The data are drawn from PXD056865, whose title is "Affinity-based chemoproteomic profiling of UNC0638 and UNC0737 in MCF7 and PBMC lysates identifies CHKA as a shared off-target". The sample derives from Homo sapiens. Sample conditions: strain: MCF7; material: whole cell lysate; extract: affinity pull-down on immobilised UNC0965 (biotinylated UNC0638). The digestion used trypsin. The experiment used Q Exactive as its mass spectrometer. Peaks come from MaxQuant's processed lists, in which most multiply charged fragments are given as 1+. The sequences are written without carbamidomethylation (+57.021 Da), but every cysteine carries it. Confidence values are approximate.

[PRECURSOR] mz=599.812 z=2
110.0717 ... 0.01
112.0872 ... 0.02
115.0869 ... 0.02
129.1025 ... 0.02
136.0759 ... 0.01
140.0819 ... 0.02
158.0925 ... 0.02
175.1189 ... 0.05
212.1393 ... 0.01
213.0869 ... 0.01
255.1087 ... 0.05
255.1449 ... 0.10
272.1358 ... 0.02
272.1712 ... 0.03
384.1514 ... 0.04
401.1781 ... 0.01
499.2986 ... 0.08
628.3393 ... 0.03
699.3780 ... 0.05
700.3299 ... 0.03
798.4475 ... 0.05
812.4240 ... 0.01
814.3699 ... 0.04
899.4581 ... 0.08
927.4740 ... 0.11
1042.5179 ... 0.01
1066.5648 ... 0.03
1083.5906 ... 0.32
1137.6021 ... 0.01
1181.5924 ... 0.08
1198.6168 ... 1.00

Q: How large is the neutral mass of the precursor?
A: 1197.609 Da, obtained as 2 × (m/z − 1.00728).

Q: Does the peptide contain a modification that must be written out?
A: No, none.

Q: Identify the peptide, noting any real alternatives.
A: DREVAEGGLPR
Estimated probability: 99%

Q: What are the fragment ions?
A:
1198.6168,precursor
1083.5906,y10
255.1449,y2-NH3
499.2986,y5
699.3780,y7
255.1087,b2-NH3
798.4475,y8
175.1189,y1
814.3699,b8
384.1514,b3-NH3
1066.5648,y10-NH3
272.1712,y2
628.3393,y6
700.3299,b6
272.1358,b2
158.0925,y1-NH3
112.0872,Imm-R-NH3
401.1781,b3

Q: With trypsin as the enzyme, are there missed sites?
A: Uncut after R2; total 1.

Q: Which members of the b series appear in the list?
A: b2, b3, b6 and b8.

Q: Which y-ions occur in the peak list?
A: y1, y2, y5, y6, y7, y8 and y10.

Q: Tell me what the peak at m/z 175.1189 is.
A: m/z 175.1189 is identified as y1, representing the last residue (R), charge 1+.